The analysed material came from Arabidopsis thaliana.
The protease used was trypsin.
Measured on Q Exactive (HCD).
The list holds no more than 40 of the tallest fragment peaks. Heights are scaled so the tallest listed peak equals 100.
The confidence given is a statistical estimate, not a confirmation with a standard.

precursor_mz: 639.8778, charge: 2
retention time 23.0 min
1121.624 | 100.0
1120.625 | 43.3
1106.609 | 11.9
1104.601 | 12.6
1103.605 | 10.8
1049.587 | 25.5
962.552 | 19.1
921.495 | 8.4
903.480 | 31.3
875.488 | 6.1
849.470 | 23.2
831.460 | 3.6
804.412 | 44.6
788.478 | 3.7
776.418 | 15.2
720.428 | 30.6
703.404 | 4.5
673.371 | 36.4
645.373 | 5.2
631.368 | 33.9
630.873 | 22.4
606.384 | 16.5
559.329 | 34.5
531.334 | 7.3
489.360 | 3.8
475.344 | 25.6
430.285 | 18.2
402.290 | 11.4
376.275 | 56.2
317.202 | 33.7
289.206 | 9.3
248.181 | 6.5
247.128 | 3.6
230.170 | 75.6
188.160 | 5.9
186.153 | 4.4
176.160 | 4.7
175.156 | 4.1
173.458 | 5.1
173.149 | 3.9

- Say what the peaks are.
  y1 +K[TMT6plex] = 376.275, y2 +V = 475.344, y3 +M = 606.384, y4 +N = 720.428, y5 +E = 849.470, y6 +L = 962.552, b1 +[TMT6plex]-S = 317.202, b2 +L = 430.285, b3 +E = 559.329, b4 +N = 673.371, b5 +M = 804.412, b6 +V = 903.480, y4-NH3 = 703.404, y5-H2O = 831.460, a1 = 289.206, a2 = 402.290, a3 = 531.334, a4 = 645.373, a5 = 776.418, a6 = 875.488, precursor-H2O++ = 630.873, precursor-NH3++ = 631.368, tag ion = 230.170

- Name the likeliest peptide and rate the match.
  [TMT6plex]-SLENMVK[TMT6plex], probability 99%